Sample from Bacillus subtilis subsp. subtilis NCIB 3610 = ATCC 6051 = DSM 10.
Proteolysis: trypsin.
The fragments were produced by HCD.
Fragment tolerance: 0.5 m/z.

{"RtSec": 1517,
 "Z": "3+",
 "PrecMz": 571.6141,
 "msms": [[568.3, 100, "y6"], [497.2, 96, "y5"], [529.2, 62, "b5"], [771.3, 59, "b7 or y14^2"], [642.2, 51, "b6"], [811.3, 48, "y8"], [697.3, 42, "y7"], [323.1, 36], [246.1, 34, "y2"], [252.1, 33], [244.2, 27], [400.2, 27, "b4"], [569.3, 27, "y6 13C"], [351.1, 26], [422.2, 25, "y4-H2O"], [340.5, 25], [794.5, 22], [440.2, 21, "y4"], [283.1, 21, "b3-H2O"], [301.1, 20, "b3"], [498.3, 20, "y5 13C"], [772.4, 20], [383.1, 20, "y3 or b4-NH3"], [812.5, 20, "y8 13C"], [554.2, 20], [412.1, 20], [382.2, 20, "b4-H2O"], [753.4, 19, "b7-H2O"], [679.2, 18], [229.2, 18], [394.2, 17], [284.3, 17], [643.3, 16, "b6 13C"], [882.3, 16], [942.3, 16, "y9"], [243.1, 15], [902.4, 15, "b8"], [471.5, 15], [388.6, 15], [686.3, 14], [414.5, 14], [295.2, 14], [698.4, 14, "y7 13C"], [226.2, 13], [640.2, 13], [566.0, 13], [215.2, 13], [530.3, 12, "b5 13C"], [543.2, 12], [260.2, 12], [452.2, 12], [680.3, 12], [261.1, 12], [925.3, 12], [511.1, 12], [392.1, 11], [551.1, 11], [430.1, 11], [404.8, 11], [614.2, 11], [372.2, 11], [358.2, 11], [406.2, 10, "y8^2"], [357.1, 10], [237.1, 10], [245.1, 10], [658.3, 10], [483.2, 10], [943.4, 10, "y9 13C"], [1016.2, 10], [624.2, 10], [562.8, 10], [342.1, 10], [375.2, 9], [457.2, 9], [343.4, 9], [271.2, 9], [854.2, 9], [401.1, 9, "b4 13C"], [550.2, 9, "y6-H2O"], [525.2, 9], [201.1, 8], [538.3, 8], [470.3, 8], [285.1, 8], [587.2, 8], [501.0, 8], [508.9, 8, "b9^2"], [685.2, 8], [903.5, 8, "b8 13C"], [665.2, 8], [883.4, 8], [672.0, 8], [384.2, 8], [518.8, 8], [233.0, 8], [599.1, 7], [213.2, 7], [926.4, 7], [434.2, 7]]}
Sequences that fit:
1) DGKVEIEMNEAGGHVK [firm, 99%]
Modifications: none
Mass error: +0.3 ppm
Intensity explained: 49%
Cleavages seen: 11 of 15
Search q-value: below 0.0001
Measured neutral mass: 1711.820 Da